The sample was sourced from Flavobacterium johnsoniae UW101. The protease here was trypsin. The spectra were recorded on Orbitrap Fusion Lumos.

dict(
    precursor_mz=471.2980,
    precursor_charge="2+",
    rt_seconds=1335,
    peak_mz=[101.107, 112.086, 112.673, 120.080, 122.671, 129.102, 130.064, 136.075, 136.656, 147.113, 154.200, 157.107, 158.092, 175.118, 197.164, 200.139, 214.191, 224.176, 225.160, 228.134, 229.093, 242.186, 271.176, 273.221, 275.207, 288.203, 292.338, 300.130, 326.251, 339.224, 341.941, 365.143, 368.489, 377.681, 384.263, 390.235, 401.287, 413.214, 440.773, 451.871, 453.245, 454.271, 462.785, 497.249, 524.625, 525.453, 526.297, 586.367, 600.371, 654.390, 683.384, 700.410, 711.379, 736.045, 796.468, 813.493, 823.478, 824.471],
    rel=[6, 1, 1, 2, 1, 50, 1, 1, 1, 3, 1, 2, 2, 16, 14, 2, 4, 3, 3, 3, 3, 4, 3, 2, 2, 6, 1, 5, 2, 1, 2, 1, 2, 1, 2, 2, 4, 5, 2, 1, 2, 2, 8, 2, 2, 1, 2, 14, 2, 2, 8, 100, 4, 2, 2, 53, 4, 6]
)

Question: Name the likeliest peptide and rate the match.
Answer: KINNALLR
Posterior probability: 0.99

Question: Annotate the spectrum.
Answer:
y6 700.410
y7 813.493
y1 175.118
y5 586.367
y6-NH3 683.384
parent-NH3^2+ 462.785
y2 288.203
a1 101.107
int(NNA) 300.130
int(INNA) 413.214
y3 401.287
a2 214.191
b2 242.186
y2-NH3 271.176
b2-H2O 224.176
b2-NH3 225.160
int(NN) 229.093
int(IN) 228.134
b4-NH3 453.245
y1-NH3 158.092
b6 654.390
int(IN-CO) 200.139
y3-NH3 384.263
y7-NH3 796.468
y1-H2O 157.107
imm(R-NH3) 112.086

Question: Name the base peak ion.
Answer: m/z 700.410 is identified as y6, representing the last 6 residues (NNALLR), charge 1+.

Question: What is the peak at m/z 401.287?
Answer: That peak, m/z 401.287, is y3: the last 3 residues (LLR), charge 1+.